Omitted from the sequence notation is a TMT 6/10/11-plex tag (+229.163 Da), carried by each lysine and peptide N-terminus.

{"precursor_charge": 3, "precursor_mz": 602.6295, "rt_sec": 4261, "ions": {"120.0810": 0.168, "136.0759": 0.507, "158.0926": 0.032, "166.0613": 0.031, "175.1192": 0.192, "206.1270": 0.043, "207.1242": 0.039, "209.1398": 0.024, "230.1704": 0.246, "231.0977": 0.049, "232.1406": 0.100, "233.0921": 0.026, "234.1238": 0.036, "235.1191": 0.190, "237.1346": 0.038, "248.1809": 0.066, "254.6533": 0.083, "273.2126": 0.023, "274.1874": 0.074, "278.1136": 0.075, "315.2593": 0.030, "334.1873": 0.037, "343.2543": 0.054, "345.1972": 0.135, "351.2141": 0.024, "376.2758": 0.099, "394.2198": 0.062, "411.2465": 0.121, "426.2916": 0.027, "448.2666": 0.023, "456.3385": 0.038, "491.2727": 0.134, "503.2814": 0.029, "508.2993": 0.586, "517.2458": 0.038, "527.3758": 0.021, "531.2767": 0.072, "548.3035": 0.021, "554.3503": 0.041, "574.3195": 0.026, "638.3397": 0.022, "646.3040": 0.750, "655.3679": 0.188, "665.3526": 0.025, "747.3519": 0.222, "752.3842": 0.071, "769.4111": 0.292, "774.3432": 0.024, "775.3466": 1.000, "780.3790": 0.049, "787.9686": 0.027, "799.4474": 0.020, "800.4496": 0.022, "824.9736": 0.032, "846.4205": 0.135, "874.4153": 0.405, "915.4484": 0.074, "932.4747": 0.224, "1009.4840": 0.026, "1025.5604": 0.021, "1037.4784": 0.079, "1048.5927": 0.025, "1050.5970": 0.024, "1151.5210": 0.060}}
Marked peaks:
mz,ion
175.12,y1
274.19,y2
411.25,y3
206.13,y3++
508.30,y4
254.65,y4++
655.37,y5
769.41,y6
932.47,y7
345.20,b1
531.28,b2
646.30,b3
775.35,b4
874.42,b5
1037.48,b6
1151.52,b7
158.09,y1-NH3
394.22,y3-NH3
491.27,y4-NH3
638.34,y5-NH3
752.38,y6-NH3
915.45,y7-NH3
503.28,a2
747.35,a4
846.42,a5
1009.48,a6
207.12,int(PH-CO)
209.14,int(HV-CO)
235.12,int(PH)
237.13,int(HV)
278.11,int(YN)
334.19,int(PHV)
120.08,imm(F)
136.08,imm(Y)
230.17,cleaved tag
Sequence: DWDEVYNFPHVR
Conf.: very high, 99%
Molecular formula: C81[13C]4H117N20[15N]O23
Precursor mass error: -3.8 ppm
Explained intensity: 86%

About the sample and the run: The biological source of the sample is Drosophila melanogaster. Sample conditions: run type: fraction series; strain: w1118; material: thorax (skeletal muscle), male; mixed conditions: age 1 week and 8 weeks; fraction: 15. Peptides were generated by digestion with trypsin. MS/MS on Orbitrap Fusion, fragmentation by HCD.